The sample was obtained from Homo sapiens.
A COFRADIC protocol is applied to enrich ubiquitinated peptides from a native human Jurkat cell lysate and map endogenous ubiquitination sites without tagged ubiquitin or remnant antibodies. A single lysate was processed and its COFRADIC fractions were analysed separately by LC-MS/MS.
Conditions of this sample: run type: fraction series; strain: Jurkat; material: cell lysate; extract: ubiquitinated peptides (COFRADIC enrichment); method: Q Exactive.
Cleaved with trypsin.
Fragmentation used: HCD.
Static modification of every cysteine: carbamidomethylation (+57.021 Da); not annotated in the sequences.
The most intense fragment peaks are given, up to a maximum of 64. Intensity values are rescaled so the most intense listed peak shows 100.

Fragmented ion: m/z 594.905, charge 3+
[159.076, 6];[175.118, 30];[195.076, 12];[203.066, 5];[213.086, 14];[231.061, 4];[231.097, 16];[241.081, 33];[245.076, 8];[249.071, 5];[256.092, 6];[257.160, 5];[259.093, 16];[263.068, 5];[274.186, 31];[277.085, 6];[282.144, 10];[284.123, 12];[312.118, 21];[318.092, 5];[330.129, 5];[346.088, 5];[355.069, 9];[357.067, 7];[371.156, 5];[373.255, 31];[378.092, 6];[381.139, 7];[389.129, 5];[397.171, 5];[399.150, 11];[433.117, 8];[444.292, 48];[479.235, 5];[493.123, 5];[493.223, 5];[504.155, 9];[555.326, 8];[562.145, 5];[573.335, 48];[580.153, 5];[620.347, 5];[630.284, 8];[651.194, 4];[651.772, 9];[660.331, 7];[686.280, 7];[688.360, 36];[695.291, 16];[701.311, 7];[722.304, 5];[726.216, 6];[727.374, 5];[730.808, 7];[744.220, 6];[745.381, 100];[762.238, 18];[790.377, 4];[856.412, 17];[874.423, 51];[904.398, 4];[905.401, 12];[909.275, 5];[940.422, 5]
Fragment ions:
175.118  y1
274.186  y2
373.255  y3
444.292  y4
573.335  y5
688.360  y6
745.381  y7
874.423  y8
259.093  b2
330.129  b3
762.238  b7
909.275  b8
257.160  y2-NH3
555.326  y5-H2O
727.374  y7-H2O
856.412  y8-H2O
241.081  b2-H2O
312.118  b3-H2O
399.150  b4-H2O
231.097  a2
159.076  int(AS)
203.066  int(SD)
231.061  int(DD)
245.076  int(DE)
263.068  int(DM[Oxidation])
277.085  int(M[Oxidation]E)
318.092  int(SDD)
346.088  int(DDD)
378.092  int(DDM[Oxidation])
389.129  int(ASDD)
433.117  int(SDDD)
493.123  int(DDDM[Oxidation])
Likeliest peptide: EEASDDDM[Oxidation]EGDEAVVR - high
Modifications: oxidation on M8; Elemental formula: C68H107N19O35S; Theoretical neutral mass: 1781.6898 Da; Intensity explained: 72%; Bonds covered: 11 of 15; From protein: U5 small nuclear ribonucleoprotein 200 kDa helicase (SNRNP200, O75643); Species: Homo sapiens; Measured neutral mass: 1781.693 Da; Stretches of unproven order: S4-D7